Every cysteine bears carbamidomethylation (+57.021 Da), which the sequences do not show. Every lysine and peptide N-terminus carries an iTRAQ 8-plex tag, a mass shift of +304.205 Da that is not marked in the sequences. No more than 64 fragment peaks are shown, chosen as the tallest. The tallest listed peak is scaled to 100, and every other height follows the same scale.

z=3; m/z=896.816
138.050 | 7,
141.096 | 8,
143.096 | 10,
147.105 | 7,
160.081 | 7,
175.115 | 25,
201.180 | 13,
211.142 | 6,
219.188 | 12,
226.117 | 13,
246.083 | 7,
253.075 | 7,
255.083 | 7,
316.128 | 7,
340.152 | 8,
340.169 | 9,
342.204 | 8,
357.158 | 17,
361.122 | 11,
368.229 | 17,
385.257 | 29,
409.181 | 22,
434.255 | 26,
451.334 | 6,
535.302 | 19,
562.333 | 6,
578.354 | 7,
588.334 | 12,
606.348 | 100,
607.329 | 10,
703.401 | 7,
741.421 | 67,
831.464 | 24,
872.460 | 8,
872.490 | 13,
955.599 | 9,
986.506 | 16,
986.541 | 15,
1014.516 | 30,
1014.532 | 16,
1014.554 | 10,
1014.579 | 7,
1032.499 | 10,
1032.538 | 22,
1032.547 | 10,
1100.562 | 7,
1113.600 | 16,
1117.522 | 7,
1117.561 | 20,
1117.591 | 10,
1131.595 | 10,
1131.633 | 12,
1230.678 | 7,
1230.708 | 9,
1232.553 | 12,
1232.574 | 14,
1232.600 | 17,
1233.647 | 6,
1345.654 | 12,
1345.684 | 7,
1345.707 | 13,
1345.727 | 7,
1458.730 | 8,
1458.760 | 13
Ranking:
* ETAPQNSVVIIDMNMPMQPLR, 0.99
Mods: only the fixed ones; Formula: C108[13C]7H194N31[15N]O35S3; Theoretical neutral mass: 2687.3752 Da; Share of listed intensity explained: 52%; Backbone bonds with an ion: 15 of 20; Order not shown by the fragments: N6-S7, P16-Q18, P19-R21
Fragment annotation: 606.348 (b3), 741.421 (y6), 1014.516 (b7-H2O), 385.257 (y3), 434.255 (b1), 831.464 (b5), 1032.538 (b7), 535.302 (b2), 368.229 (y3-NH3), 1113.600 (b8-H2O), 986.506 (y8), 1232.553 (y10), 1345.654 (y11), 588.334 (b3-H2O), 361.122 (int(DMN)), 1131.595 (b8), 342.204 (int(IID)), 872.460 (y7), 1458.730 (y12), 1230.678 (b9), 578.354 (a3), 703.401 (b4), 1117.522 (y9)

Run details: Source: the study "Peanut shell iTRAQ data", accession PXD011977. Sample species: Arachis hypogaea. Proteomic identification and quantitation of peanut shells under different treatment conditions. Samples were iTRAQ-labelled, pooled into two multiplexed sets, and each set was separated into high-pH reversed-phase fractions analysed by LC-MS/MS. Sample conditions: run type: fraction series; material: shell; extract: high-pH reversed-phase peptide fraction; itraq channels: mixed treatment conditions. Peptides were generated by digestion with trypsin. Acquired on TripleTOF 5600.